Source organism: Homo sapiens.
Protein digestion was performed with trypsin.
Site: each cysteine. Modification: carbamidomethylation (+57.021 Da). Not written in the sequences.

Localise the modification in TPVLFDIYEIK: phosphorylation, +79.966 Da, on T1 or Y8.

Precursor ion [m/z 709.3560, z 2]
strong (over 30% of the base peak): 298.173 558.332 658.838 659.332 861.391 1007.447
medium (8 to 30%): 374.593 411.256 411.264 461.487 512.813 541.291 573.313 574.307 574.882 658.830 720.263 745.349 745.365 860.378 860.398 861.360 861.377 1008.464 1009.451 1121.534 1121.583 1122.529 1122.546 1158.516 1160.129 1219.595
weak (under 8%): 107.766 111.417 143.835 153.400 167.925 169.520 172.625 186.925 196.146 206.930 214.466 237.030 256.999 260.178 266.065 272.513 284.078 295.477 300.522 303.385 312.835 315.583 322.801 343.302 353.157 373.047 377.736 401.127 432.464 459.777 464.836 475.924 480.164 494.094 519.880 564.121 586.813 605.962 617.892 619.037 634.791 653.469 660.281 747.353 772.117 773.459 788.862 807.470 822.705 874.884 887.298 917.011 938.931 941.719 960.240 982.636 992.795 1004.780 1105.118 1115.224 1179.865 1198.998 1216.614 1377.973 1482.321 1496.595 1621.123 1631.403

Y8 bears the modification, and the peptide is TPVLFDIY[Phospho]EIK. The ions b3+ at 298.173, b5+ at 558.332 and y7+ at 1007.447 fit Y8 and not T1.

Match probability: 99%
Peaks accounted for: 745.349 is y5+; 860.378 is y6+; 1007.447 is y7+; 1219.595 is y9+; 658.830 is y10++; 298.173 is b3+; 411.264 is b4+; 558.332 is b5+; 1158.516 is b9+